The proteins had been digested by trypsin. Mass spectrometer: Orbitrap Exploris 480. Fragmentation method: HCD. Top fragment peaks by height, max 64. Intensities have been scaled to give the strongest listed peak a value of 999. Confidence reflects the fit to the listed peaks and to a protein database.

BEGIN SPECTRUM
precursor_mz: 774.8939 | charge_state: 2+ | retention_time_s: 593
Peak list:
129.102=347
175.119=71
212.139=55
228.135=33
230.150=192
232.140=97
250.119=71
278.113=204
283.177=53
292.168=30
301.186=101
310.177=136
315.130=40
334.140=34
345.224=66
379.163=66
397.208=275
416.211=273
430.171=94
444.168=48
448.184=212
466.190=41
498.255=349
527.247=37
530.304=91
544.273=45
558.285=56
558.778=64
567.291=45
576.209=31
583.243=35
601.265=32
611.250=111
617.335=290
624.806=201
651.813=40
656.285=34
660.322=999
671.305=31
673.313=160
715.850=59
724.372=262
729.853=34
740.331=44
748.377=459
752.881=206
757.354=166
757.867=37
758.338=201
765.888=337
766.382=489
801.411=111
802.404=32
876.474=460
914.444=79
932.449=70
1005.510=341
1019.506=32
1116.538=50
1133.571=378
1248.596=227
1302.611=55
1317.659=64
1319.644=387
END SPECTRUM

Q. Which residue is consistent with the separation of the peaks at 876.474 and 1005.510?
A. The separation is 129.036, consistent with glutamate (E) at residue mass 129.043.

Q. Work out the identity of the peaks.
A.
660.322,y12++
766.382,prec-NH3++
876.474,y8
748.377,y7
1319.644,y12
1133.571,y10
1005.510,y9
765.888,prec-H2O++
617.335,y6
416.211,b4
724.372,y13++
1248.596,y11
624.806,y11++
230.150,b2
673.313,b6
801.411,b7
301.186,b3
232.140,y2
530.304,y5
914.444,b8-H2O
175.119,y1
932.449,b8
345.224,y3
1317.659,b12
558.778,y10-NH3++
715.850,y13-NH3++
558.285,y10-H2O++
1302.611,y12-NH3
212.139,b2-H2O
283.177,b3-H2O
1116.538,y10-NH3
567.291,y10++
544.273,b5
651.813,y12-NH3++
315.130,internal ADQ
527.247,b5-NH3
656.285,b6-NH3

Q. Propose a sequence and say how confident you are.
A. TKADQEKMSNALGR
Estimated probability: 0.99

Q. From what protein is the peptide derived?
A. Elongation factor G (fusA, B2UMU2), residues 439 to 452.

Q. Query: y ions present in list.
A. y1, y2, y3, y5, y6, y7, y8, y9, y10, y11, y12 and y13.

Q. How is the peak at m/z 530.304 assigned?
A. The signal at m/z 530.304 is annotated y5: the last 5 residues (NALGR), charge 1+.

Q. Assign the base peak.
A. That peak, m/z 660.322, is y12++: the last 12 residues (ADQEKMSNALGR), charge 2+.